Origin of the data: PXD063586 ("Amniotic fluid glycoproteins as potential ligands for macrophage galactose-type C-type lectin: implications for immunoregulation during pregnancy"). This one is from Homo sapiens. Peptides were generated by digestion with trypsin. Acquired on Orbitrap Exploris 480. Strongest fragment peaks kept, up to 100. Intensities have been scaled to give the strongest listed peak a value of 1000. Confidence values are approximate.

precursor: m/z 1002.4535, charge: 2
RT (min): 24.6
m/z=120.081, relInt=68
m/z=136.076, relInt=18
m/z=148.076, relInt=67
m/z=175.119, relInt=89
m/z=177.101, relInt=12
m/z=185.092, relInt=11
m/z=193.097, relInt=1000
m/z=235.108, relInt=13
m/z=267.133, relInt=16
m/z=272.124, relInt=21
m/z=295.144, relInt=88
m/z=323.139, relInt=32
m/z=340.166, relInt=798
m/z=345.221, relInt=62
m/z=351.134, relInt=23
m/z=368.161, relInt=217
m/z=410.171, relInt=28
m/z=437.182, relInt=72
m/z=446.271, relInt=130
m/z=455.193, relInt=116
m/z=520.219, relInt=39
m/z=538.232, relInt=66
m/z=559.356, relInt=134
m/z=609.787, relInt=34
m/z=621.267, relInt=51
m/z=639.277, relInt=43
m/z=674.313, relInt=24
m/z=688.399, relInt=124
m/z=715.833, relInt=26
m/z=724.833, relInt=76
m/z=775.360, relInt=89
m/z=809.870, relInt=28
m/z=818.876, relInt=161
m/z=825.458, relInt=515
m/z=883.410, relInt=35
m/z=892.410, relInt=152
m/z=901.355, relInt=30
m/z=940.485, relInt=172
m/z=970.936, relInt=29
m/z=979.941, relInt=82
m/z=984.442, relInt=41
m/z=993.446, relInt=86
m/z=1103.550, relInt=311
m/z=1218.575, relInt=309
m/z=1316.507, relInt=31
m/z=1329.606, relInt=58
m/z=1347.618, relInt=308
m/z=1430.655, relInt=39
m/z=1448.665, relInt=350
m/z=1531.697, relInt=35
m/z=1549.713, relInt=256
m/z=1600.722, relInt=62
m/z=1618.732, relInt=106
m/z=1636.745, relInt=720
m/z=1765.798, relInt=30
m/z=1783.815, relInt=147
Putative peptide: [+57.0215]-YFSTTEDYDHEITGLR
ID confidence: low
Assignments: immonium F at 120.081, immonium Y at 136.076, y(1) at 175.119, a(1) at 193.097, int. FS at 235.108, a(2) at 340.166, y(3) at 345.221, b(2) at 368.161, b(3)-H2O at 437.182, y(4) at 446.271, b(3) at 455.193, b(4)-H2O at 538.232, y(5) at 559.356, y(10)++ at 609.787, b(5)-H2O at 639.277, y(11)++ at 674.313, y(6) at 688.399, y(12)-H2O++ at 715.833, y(12)++ at 724.833, y(13)++ at 775.360, y(14)-H2O++ at 809.870, y(14)++ at 818.876, y(7) at 825.458, y(15)-H2O++ at 883.410, y(15)++ at 892.410, b(7) at 901.355, y(8) at 940.485, precursor-H2O++ at 993.446, y(9) at 1103.550, y(10) at 1218.575, b(10) at 1316.507, y(11)-H2O at 1329.606, y(11) at 1347.618, y(12)-H2O at 1430.655, y(12) at 1448.665, y(13)-H2O at 1531.697, y(13) at 1549.713, y(14)-H2O at 1618.732, y(14) at 1636.745, y(15)-H2O at 1765.798, y(15) at 1783.815